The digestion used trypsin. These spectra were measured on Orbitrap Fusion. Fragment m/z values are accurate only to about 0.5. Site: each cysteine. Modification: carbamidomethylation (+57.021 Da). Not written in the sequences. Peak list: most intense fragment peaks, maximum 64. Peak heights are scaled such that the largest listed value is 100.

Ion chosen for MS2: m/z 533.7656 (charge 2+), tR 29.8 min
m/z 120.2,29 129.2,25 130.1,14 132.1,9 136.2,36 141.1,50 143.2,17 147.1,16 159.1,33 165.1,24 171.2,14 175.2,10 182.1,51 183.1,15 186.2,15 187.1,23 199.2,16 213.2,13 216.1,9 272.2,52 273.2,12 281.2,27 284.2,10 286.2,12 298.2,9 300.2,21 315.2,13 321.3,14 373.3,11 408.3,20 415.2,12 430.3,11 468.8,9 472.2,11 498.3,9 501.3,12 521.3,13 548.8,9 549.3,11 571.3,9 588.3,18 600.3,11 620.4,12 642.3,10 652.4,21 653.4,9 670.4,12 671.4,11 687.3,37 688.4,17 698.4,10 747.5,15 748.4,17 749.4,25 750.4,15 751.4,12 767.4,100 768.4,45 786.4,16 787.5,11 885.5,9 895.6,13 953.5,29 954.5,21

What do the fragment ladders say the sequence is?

A neutral mass of 1065.517 Da follows from the precursor at m/z 533.7656 with charge 2+.

The y ions, taken from the C-terminus, build up from water plus a proton (19.018):
y1 147.1: +128.1 = K/Q
y3 321.3: +174.2 = a gap consistent with S + S
y4 408.3: +87.0 = S
y5 521.3: +113.0 = L/I
y6 652.4: +131.1 = M
y7 767.4: +115.0 = D
y8 953.5: +186.1 = W
What remains between the final y ion and the whole peptide (MH+)? 113.0 = L/I

b series, read from the N-terminus, starting from a proton (1.007):
b2 300.2: +299.2 = perhaps L/I + W (order unknown)
b3 415.2: +115.0 = D

Combined: LWDMLS{174.2}(K/Q). These steps give only the mass of each gap. Read L as L or I.

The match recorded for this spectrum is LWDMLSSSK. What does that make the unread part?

174.2 Da is SS, whose residues add up to 174.064.
The peptide's calculated mass is 1065.516 Da.

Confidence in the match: 99%
Fragment assignments: 129.2 (y1-H2O), 147.1 (y1), 159.1 (immonium W), 272.2 (a2), 300.2 (b2), 321.3 (y3), 408.3 (y4), 415.2 (b3), 521.3 (y5), 652.4 (y6), 653.4 (y6 iso1), 749.4 (y7-H2O), 767.4 (y7), 768.4 (y7 iso1), 953.5 (y8), 954.5 (y8 iso1)